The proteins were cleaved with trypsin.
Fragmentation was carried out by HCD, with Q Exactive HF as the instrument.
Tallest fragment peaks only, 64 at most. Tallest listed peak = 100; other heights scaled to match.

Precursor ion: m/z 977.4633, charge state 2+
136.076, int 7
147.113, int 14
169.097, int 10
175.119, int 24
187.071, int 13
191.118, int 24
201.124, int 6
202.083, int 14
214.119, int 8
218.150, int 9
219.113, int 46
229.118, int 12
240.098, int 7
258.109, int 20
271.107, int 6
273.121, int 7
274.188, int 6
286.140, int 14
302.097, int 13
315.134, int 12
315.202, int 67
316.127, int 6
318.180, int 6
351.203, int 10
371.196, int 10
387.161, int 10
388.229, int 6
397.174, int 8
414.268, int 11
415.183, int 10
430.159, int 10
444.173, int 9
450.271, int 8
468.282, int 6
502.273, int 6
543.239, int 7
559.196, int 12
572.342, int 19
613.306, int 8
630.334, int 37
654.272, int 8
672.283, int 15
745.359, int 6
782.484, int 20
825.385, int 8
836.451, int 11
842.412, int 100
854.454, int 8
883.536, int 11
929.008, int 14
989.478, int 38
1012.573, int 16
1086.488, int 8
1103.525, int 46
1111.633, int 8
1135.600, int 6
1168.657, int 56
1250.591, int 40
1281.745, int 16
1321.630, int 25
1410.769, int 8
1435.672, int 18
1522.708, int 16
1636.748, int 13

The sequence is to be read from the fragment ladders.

Precursor: m/z 977.4633; charge: 2+; neutral mass: 1952.912 Da.

y ladder from the C-terminus, baseline water + proton = 19.018:
y1 175.119: +156.101 = R
y2 274.188: +99.069 = V
y3 388.229: +114.041 = N
y4 502.273: +114.044 = N
y5 630.334: +128.061 = Q
y6 745.359: +115.025 = D
y7 842.412: +97.053 = P
y8 989.478: +147.066 = F
y9 1103.525: +114.047 = N
y10 1250.591: +147.066 = F
y11 1321.630: +71.039 = A
y12 1435.672: +114.042 = N
y13 1522.708: +87.036 = S
y14 1636.748: +114.040 = N
Whole peptide (MH+) minus the last y ion: 317.17 = residues left unassigned

b ions in order from the N-terminus, measured from a proton (1.007):
b2 219.113: +218.106 = a gap consistent with A + F
b3 318.180: +99.067 = V

Together the steps give [gap 218.106]VNSNAFNFPDQNNVR, with each open stretch written as its mass.

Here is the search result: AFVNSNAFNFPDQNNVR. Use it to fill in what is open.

218.106 Da is AF, whose residues add up to 218.106.
Whole peptide: calculated 1952.913 Da, measured 1952.912.

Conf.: high, 99%
Annotated peaks: y1 = 175.119; a2 = 191.118; int NS = 202.083; int VN = 214.119; b2 = 219.113; int SNA = 273.121; y2 = 274.188; int NSN = 316.127; b3 = 318.180; int NSNA = 387.161; y3 = 388.229; y4 = 502.273; y5-NH3 = 613.306; y5 = 630.334; y6 = 745.359; y7-NH3 = 825.385; y7 = 842.412; y8 = 989.478; y9-NH3 = 1086.488; y9 = 1103.525; y10 = 1250.591; y11 = 1321.630; y12 = 1435.672; y13 = 1522.708; y14 = 1636.748
Likely co-fragmented peptide: LDGEQEIGVETPIGTVPAK/2 at m/z 977.01, with y1 = 147.113; y2 = 218.150; b2 = 229.118; b3 = 286.140; y3 = 315.202; y4 = 414.268; b4 = 415.183; b5 = 543.239; y6 = 572.342; b6 = 672.283; y10 = 1012.573; y11 = 1111.633; y12 = 1168.657; y13 = 1281.745